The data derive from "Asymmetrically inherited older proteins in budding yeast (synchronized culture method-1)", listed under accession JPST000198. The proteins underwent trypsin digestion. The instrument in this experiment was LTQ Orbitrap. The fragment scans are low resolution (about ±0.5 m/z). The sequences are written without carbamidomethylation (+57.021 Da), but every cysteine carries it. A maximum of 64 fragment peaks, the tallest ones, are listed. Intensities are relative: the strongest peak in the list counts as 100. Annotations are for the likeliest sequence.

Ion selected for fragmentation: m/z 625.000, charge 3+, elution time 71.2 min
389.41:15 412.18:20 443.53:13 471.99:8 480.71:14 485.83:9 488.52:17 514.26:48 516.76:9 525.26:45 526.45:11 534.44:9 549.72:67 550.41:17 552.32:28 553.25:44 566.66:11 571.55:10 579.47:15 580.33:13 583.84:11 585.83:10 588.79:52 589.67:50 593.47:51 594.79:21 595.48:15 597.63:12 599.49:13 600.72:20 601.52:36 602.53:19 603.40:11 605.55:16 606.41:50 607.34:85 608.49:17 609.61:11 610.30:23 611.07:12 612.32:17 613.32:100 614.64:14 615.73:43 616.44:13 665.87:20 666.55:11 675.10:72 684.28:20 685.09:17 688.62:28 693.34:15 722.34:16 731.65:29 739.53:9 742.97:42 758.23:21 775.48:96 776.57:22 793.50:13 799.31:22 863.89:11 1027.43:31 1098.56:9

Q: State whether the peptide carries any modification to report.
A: No, nothing to report.

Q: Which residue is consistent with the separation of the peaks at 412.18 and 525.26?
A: The distance between the peaks is 113.08, which fits the residue mass of leucine or isoleucine (L/I), 113.08.

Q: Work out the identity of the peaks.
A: 601.52 = y(5), 775.48 = y(7) +SS, 480.71 = y(10)(2+) +GGA, 594.79 = y(13)(2+) +NGG, 675.10 = y(14)(2+) +C, 731.65 = y(15)(2+) +I, 412.18 = b(5), 525.26 = b(6) +I, 485.83 = b(11)(2+), 1027.43 = b(12) +G, 514.26 = b(12)(2+), 1098.56 = b(13) +A, 549.72 = b(13)(2+), 593.47 = b(14)(2+) +S, 693.34 = b(16)(2+) +SI, 742.97 = b(17)(2+) +V, 863.89 = b(19)(2+) +IE, 684.28 = b(16)-18(2+), 799.31 = b(8) or b(18)(2+), 526.45 = b(6) iso1, 602.53 = y(5) iso1, 776.57 = y(7) iso1

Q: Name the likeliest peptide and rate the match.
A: IGVAAICNGGGGASSIVIEK
Estimated probability: 0.99